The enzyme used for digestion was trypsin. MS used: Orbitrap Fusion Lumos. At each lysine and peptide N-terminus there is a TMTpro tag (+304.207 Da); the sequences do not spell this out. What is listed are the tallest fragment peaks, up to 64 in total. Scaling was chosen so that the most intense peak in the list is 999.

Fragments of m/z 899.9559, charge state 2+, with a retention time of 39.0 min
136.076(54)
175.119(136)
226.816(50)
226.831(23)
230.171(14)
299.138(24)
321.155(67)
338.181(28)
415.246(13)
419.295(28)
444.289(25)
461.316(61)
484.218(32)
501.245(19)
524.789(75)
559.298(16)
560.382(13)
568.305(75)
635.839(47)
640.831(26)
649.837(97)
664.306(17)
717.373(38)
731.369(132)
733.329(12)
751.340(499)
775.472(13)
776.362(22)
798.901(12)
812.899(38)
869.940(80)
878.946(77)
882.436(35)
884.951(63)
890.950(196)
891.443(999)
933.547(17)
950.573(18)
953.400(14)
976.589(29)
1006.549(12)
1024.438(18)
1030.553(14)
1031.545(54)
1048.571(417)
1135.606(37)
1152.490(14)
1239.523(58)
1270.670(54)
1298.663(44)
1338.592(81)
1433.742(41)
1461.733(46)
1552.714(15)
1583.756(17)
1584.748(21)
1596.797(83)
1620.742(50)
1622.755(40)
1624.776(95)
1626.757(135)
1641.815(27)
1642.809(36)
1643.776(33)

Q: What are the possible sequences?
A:
  RVSQASDSYYYR (99%)

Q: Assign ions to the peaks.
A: 891.443: parent-NH3 2+, 751.340: y(5), 1048.571: b(7), 890.950: parent-H2O 2+, 175.119: y(1), 731.369: b(10) 2+, 649.837: b(9) 2+, 1624.776: b(11), 1596.797: a(11), 1338.592: y(11), 524.789: b(7) 2+, 568.305: b(8) 2+, 321.155: y(2)-NH3, 461.316: b(1), 1239.523: y(10), 1031.545: b(7)-NH3, 1270.670: a(9), 136.076: immonium Y, 1461.733: b(10), 1298.663: b(9), 1433.742: a(10), 812.899: b(11) 2+, 1135.606: b(8), 484.218: y(3)-NH3, 338.181: y(2), 640.831: b(9)-H2O 2+, 501.245: y(3), 1024.438: y(8), 664.306: y(4), 933.547: b(6), 559.298: b(8)-H2O 2+, 1152.490: y(9), 1030.553: b(7)-H2O, 953.400: y(7), 560.382: b(2), 775.472: b(4), 733.329: y(5)-H2O

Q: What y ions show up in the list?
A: y1, y2, y3, y4, y5, y7, y8, y9, y10 and y11.

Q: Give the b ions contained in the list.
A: b1, b2, b4, b6, b7, b8, b9, b10 and b11.